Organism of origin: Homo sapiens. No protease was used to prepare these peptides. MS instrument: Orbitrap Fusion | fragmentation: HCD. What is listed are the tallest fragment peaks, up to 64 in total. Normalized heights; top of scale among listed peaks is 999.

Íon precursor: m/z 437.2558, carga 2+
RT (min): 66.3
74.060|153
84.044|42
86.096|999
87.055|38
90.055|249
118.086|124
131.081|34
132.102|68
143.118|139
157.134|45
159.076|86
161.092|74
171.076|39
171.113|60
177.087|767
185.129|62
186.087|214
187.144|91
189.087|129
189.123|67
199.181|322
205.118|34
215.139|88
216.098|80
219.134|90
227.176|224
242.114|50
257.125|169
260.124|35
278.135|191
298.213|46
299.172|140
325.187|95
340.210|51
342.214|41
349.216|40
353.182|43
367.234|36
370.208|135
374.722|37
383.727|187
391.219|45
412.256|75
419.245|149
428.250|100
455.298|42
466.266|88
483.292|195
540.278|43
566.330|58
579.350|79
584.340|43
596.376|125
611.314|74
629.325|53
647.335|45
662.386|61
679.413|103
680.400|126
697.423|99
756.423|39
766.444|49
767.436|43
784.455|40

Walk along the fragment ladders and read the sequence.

With m/z 437.2558 and charge 2+, the precursor has a neutral mass of 872.497 Da.

Reading from the C-terminal end, the y series starts at water plus a proton (19.018):
y1 90.055: +71.037 = A
y2 177.087: +87.032 = S
y3 278.135: +101.048 = T
y4 391.219: +113.084 = L/I
y? 647.335: +256.116 = maybe Q + Q
Beyond the last y ion, up to the whole peptide (MH+): 226.17 = maybe L/I + L/I

The b ions, taken from the N-terminus, build up from a proton (1.007):
b2 227.176: +226.169 = maybe L/I + L/I
b3 298.213: +71.037 = A
b4 412.256: +114.043 = N
b5 483.292: +71.036 = A
b6 596.376: +113.084 = L/I
b7 697.423: +101.047 = T
b8 784.455: +87.032 = S
MH+ - H2O - last b ion: 71.04 = A

Result: [226.169]ANALTSA, incomplete where a mass is shown. Each L may be isoleucine.

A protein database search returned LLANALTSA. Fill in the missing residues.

226.169 Da is LL, whose residues add up to 226.168.
Its calculated mass is 872.497 Da, and the precursor gives 872.497.

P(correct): 99%
Peaks accounted for:
ion	m/z
imm. T	74.060
imm. L/I	86.096
imm. N	87.055
y1	90.055
LA-CO internal	157.134
y2-H2O	159.076
TS-CO internal	161.092
TS-H2O internal	171.076
y2	177.087
LA internal	185.129
AN internal	186.087
LT-CO internal	187.144
TS internal	189.087
a2	199.181
LT internal	215.139
b2	227.176
ANA internal	257.125
y3-H2O	260.124
y3	278.135
b3	298.213
LAN internal	299.172
LANA internal	370.208
y4	391.219
b4	412.256
precursor-H2O++	428.250
a5	455.298
b5-NH3	466.266
b5	483.292
b6-NH3	579.350
b6	596.376
y7-H2O	629.325
y7	647.335
b7-H2O	679.413
b7-NH3	680.400
b7	697.423
b8-H2O	766.444
b8-NH3	767.436
b8	784.455